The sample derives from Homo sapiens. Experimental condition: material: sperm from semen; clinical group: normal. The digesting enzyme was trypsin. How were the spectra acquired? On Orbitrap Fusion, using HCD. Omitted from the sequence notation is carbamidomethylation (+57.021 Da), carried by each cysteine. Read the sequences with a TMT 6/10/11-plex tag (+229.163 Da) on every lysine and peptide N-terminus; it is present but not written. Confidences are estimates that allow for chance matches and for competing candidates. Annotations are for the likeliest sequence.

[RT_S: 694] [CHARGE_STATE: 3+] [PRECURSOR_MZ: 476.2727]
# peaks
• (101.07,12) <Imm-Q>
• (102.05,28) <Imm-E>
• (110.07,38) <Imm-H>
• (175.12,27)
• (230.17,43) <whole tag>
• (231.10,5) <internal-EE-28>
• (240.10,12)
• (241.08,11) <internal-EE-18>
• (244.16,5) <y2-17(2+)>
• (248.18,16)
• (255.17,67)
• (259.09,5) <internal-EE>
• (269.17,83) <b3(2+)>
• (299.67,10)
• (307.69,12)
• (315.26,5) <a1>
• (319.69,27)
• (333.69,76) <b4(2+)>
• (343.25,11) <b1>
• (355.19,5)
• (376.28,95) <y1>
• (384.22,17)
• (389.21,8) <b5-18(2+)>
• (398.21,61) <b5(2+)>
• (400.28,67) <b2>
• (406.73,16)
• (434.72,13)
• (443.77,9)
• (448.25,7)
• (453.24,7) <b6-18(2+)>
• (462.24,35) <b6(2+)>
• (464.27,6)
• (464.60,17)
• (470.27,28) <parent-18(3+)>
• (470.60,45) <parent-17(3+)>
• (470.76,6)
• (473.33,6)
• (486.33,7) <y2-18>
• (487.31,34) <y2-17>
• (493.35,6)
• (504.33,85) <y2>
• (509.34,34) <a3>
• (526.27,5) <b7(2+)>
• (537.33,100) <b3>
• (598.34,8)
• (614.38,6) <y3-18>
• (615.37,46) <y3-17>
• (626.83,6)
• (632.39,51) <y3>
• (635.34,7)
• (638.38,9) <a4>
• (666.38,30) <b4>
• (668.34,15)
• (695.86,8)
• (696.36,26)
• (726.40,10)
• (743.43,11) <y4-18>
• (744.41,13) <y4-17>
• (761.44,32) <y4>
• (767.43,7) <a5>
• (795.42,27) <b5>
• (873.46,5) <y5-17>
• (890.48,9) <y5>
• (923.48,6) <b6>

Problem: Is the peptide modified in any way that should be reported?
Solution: No, nothing to report.

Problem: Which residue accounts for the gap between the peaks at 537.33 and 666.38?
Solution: Gap: 129.05 | Match: glutamate (E) | Residue mass: 129.04

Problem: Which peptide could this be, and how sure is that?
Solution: LGHEEQQK [very high, 99%]

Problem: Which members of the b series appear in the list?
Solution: b1, b2, b3, b4, b5, b6 and b7.